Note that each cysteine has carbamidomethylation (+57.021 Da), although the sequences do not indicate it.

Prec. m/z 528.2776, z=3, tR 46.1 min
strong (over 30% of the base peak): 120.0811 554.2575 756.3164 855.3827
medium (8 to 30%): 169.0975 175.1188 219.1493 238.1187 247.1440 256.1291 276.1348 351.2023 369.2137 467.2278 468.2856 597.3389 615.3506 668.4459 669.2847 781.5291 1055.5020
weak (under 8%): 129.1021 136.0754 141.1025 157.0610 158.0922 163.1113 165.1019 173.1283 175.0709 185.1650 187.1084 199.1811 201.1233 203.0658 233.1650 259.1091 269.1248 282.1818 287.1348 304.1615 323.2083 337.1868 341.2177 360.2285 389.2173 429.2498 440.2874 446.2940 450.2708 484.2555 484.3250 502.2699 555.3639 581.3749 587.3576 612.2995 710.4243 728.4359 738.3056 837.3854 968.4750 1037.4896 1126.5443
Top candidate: VFIPASLVSDSYER, firm, 99%
Modifications: none | Molecular formula: C72H111N17O23 | Precursor neutral mass: 1581.811 Da | Residues whose order the peaks leave open: V1-F2
What each peak is: 120.0811 imm. F | 136.0754 imm. Y | 141.1025 PA-CO internal | 158.0922 y1-NH3+ | 169.0975 PA internal | 173.1283 SL-CO internal | 175.0709 SD-CO internal | 175.1188 y1+ | 187.1084 VS internal | 201.1233 SL internal | 203.0658 SD internal | 219.1493 a2+ | 238.1187 PAS-H2O internal | 247.1440 b2+ | 256.1291 PAS internal | 282.1818 IPA internal | 287.1348 y2-NH3+ | 304.1615 y2+ | 360.2285 b3+ | 369.2137 IPAS internal | 429.2498 FIPA internal | 467.2278 y3+ | 468.2856 PASLV internal | 554.2575 y4+ | 587.3576 a6+ | 597.3389 b6-H2O+ | 612.2995 y11++ | 615.3506 b6+ | 669.2847 y5+ | 710.4243 b7-H2O+ | 728.4359 b7+ | 738.3056 y6-H2O+ | 756.3164 y6+ | 855.3827 y7+ | 968.4750 y8+ | 1037.4896 y9-H2O+ | 1055.5020 y9+ | 1126.5443 y10+

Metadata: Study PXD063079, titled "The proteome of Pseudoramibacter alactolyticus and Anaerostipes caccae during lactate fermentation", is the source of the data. Organisms in this study: Anaerostipes caccae and Pseudoramibacter alactolyticus. Sample conditions: material: cells; time: mid-exponential phase. The enzyme used for digestion was trypsin. The instrument was Q Exactive, and the fragmentation method was HCD.